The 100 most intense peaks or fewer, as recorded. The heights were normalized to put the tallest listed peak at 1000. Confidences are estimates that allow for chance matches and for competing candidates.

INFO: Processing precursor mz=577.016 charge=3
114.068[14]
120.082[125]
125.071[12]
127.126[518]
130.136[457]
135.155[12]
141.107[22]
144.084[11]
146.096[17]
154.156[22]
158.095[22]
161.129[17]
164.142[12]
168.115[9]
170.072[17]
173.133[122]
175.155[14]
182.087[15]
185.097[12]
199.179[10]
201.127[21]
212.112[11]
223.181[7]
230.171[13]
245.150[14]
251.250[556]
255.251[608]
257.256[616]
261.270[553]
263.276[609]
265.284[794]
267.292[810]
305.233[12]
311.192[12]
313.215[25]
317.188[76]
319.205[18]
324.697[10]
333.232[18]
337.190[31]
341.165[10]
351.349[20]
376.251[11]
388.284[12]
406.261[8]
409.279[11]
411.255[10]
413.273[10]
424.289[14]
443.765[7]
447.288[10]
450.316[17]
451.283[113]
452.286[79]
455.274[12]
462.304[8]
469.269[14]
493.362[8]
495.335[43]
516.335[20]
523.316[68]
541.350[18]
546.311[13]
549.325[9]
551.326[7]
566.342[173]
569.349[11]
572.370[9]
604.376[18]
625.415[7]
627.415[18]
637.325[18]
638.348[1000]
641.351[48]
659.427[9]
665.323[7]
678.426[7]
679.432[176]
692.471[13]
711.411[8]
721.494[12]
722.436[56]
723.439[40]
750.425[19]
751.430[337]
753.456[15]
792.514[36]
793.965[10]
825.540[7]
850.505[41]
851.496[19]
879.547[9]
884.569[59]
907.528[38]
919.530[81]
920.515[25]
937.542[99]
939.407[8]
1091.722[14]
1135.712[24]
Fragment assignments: 566.342 (y2+); 679.432 (y3+); 792.514 (y4+); 879.547 (y5+); 523.316 (b2+); 638.348 (b3+); 751.430 (b4+); 850.505 (b5+); 937.542 (b6+); 549.325 (y2-NH3+); 919.530 (b6-H2O+); 424.289 (a1+); 495.335 (a2+); 723.439 (a4+); 413.273 (internal-IVSI); 120.082 (immonium F); 127.126 (tag reporter); 130.136 (tag reporter); 135.155 (tag reporter)
Leading candidate: (tmtpro)-FADIVSILDK(tmtpro) [confident, 99%]
Modified residues: a TMTpro tag on the N-terminus and a TMTpro tag on K10 | Monoisotopic mass: 1728.0319 Da | Share of listed intensity explained: 35% | Backbone bonds with an ion: 7 of 9 | Stretches of unproven order: F1-A2, D9-K10

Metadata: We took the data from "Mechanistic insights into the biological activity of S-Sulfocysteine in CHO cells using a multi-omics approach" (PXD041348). The biological source of the sample is Cricetulus griseus. The sample: run type: fraction series; strain: CHO-K1 GS; material: cells; extract: tryptic peptides, high pH reversed-phase fraction; fraction: fraction 4. Proteolysis: trypsin. The instrument used was timsTOF Pro.